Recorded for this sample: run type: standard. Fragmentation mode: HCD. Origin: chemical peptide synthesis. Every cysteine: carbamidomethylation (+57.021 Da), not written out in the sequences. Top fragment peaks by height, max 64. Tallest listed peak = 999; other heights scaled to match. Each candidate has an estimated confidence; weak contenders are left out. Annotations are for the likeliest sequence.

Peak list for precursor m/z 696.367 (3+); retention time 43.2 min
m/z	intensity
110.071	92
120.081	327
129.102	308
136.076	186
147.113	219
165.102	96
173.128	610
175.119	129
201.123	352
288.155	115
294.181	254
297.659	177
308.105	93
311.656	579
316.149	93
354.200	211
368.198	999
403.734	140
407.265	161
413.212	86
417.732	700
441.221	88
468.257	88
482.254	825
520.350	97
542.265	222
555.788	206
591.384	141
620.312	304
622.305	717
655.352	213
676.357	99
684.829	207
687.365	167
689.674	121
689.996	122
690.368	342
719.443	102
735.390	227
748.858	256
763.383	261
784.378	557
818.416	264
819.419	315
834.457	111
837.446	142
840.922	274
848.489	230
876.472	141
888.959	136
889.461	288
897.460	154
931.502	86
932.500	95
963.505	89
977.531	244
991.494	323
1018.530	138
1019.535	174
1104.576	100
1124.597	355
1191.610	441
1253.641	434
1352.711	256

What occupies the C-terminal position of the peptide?
That is lysine (K).

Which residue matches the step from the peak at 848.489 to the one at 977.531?
The difference is 129.042, which corresponds to glutamate (E), residue mass 129.043.

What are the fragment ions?
* 147.113 = y1+
* 294.181 = y2+
* 407.265 = y3+
* 520.350 = y4+
* 591.384 = y5+
* 719.443 = y6+
* 848.489 = y7+
* 977.531 = y8+
* 1124.597 = y9+
* 1253.641 = y10+
* 1352.711 = y11+
* 622.305 = b5+
* 311.656 = b5++
* 735.390 = b6+
* 368.198 = b6++
* 834.457 = b7+
* 417.732 = b7++
* 963.505 = b8+
* 482.254 = b8++
* 555.788 = b9++
* 620.312 = b10++
* 684.829 = b11++
* 748.858 = b12++
* 784.378 = b13++
* 840.922 = b14++
* 897.460 = b15++
* 129.102 = y1-H2O+
* 690.368 = precursor-H2O+++
* 110.071 = imm H
* 120.081 = imm F

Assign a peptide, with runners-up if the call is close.
ERAQHLVEFEEQALLFK (high)

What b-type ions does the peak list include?
b5, b6, b7, b8, b9, b10, b11, b12, b13, b14 and b15.

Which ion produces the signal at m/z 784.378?
For m/z 784.378, the assignment is b13++: the first 13 residues (ERAQHLVEFEEQA), charge 2+.

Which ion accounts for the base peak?
Ion b6++ is the peak at m/z 368.198: the first 6 residues (ERAQHL), charge 2+.

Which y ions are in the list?
y1, y2, y3, y4, y5, y6, y7, y8, y9, y10 and y11.